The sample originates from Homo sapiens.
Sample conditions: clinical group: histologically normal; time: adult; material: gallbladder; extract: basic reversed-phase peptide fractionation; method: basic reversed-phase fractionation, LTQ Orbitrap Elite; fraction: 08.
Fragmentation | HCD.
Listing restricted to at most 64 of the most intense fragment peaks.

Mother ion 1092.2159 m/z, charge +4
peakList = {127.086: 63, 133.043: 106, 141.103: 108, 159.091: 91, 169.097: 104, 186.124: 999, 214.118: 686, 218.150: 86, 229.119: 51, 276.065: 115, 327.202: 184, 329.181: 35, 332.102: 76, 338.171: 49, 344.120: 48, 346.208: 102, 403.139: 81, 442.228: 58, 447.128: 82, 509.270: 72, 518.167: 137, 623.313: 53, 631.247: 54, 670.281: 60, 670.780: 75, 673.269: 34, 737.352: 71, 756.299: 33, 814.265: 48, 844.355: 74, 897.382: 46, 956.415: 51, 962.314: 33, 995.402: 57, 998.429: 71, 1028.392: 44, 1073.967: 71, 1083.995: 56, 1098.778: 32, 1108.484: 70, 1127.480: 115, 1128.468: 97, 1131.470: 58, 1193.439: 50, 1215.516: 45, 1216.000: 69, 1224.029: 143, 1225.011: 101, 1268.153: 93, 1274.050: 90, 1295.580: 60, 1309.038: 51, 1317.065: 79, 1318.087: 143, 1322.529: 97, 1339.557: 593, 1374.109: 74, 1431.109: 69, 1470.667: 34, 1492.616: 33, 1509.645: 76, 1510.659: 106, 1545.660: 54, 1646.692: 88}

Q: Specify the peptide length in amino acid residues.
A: 39 residues long.

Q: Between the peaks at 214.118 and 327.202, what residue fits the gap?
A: The spacing comes out at 113.084. That corresponds to leucine or isoleucine (L/I), residue mass 113.084.

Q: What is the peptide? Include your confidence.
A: NVIDC[Carbamidomethyl]GNAGSC[Carbamidomethyl]EGGNDLSVWDYAHQHGIPDETC[Carbamidomethyl]NNYQAK [99%]

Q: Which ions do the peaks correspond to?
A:
- 133.043: C(cam) immonium
- 159.091: W immonium
- 186.124: a2
- 214.118: b2
- 218.150: y2
- 229.119: ID internal
- 276.065: DC[Carbamidomethyl] internal
- 327.202: b3
- 329.181: y3-NH3
- 332.102: C[Carbamidomethyl]GN internal
- 344.120: GGND internal
- 346.208: y3
- 403.139: C[Carbamidomethyl]GNA internal
- 442.228: b4
- 447.128: DC[Carbamidomethyl]GN internal
- 509.270: y4
- 623.313: y5
- 670.281: y11^2
- 670.780: y11^2 13C
- 737.352: y6
- 756.299: b7-NH3
- 844.355: b8
- 897.382: y7
- 956.415: y16^2
- 998.429: y8
- 1127.480: y9
- 1215.516: y20-NH3^2
- 1224.029: y20^2
- 1317.065: y22^2
- 1322.529: y11-NH3
- 1339.557: y11
- 1431.109: y24^2
- 1492.616: y13-NH3
- 1509.645: y13
- 1510.659: y13 13C
- 1646.692: y14